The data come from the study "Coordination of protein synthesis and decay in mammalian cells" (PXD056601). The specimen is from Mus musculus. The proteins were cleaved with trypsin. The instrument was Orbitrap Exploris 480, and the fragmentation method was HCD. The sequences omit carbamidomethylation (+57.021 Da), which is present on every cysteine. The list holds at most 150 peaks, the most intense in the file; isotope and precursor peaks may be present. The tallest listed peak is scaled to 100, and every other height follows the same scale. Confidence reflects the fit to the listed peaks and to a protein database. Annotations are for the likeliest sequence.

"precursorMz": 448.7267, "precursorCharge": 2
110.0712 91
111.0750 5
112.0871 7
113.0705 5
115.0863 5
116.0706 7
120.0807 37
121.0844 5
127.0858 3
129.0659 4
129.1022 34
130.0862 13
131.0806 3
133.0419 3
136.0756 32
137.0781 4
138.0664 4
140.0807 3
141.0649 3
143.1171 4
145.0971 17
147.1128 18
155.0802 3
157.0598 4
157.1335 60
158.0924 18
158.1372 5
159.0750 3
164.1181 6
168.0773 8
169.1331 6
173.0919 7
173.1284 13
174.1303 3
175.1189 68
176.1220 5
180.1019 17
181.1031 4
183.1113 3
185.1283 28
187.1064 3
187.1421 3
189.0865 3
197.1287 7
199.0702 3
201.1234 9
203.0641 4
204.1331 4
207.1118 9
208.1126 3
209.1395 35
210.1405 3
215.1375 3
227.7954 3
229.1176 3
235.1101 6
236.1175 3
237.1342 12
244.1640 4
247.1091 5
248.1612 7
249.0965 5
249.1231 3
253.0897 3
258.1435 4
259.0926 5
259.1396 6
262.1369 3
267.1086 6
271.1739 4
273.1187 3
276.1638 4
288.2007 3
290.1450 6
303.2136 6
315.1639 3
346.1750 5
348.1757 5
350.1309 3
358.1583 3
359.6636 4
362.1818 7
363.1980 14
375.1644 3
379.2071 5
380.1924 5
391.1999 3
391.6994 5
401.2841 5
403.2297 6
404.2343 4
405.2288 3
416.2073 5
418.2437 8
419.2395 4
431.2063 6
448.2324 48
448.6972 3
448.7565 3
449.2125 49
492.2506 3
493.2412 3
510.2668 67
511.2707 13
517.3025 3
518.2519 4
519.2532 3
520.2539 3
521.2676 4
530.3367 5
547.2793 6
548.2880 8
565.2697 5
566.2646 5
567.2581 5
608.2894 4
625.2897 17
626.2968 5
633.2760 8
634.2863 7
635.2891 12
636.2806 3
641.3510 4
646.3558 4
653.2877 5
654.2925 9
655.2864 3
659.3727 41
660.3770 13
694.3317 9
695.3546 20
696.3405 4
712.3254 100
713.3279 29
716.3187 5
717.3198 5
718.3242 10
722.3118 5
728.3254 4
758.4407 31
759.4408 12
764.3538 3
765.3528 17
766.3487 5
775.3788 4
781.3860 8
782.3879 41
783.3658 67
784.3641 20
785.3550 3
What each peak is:
y1: 175.1189
y2: 276.1638
y3: 363.1980
y4: 510.2668
y5: 625.2897
y6: 712.3254
y7: 783.3658
b2: 185.1283
y1-NH3: 158.0924
y2-NH3: 259.1396
y3-NH3: 346.1750
y4-NH3: 493.2412
y7-H2O: 765.3528
a2: 157.1335
a3: 244.1640
imm R-NH3: 112.0871
imm F: 120.0807
imm F M+1: 121.0844
a2 M+1: 158.1372
y1 M+1: 176.1220
y4 M+1: 511.2707
y5 M+1: 626.2968
y6 M+1: 713.3279
y7 M+1: 784.3641
Leading candidate: LASDFSTR
Conf.: confident, 99%
Competing matches: none close
Molecular formula: C38H61N11O14; Calculated monoisotopic mass: 895.4399 Da; Precursor mass error: -1.2 ppm; Share of listed intensity explained: 37%; Backbone bonds with an ion: 7 of 7; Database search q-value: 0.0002; Protein match: Interferon regulatory factor 2-binding protein 2 (Irf2bp2, E9Q1P8); Neutral mass: 895.439 Da